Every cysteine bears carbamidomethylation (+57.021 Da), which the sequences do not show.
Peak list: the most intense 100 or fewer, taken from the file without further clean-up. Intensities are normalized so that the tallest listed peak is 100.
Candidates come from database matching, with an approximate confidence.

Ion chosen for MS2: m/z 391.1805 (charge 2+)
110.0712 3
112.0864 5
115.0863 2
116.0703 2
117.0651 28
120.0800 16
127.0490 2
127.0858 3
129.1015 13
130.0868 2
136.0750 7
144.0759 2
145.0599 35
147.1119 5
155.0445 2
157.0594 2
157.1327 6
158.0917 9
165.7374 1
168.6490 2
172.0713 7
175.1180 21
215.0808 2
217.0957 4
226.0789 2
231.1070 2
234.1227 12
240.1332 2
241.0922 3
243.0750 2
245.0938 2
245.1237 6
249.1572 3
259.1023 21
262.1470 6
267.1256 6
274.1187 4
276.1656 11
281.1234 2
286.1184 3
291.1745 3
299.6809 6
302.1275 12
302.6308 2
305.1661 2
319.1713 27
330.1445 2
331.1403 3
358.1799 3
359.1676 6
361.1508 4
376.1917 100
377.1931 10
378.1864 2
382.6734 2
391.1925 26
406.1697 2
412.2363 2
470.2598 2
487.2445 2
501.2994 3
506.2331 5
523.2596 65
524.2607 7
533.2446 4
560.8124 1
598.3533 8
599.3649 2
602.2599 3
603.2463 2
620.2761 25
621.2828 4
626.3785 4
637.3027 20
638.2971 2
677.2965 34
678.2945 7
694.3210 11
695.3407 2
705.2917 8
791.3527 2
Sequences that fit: {"SGNFGGSR": "99%"}
Chemical formula: C31H48N12O12
Error: -6.4 ppm
Matched intensity: 70%
Cleavages seen: 7 of 7
Protein's organism: Homo sapiens
Peak assignments: 112.0864 (imm R-NH3) | 117.0651 (a2) | 120.0800 (imm F) | 127.0490 (b2-H2O) | 144.0759 (int(GN-CO)) | 145.0599 (b2) | 158.0917 (y1-NH3) | 172.0713 (int(GN)) | 175.1180 (y1) | 231.1070 (a3) | 241.0922 (b3-H2O) | 245.1237 (y2-NH3) | 259.1023 (b3) | 262.1470 (y2) | 319.1713 (y3) | 358.1799 (y4-H2O) | 359.1676 (y4-NH3) | 376.1917 (y4) | 377.1931 (y4 13C) | 406.1697 (b4) | 506.2331 (y5-NH3) | 523.2596 (y5) | 524.2607 (y5 13C) | 620.2761 (y6-NH3) | 621.2828 (y6-NH3 13C) | 637.3027 (y6) | 677.2965 (y7-NH3) | 678.2945 (y7-NH3 13C) | 694.3210 (y7)

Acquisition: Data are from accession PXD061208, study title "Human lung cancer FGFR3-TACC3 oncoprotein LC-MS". The sample was prepared from Homo sapiens. Sample details: strain: A549; material: cell lysate immunoprecipitate; extract: anti-FLAG immunoprecipitation. Enzymatic digestion was performed using trypsin. Instrument and fragmentation method: Orbitrap Exploris 480, HCD.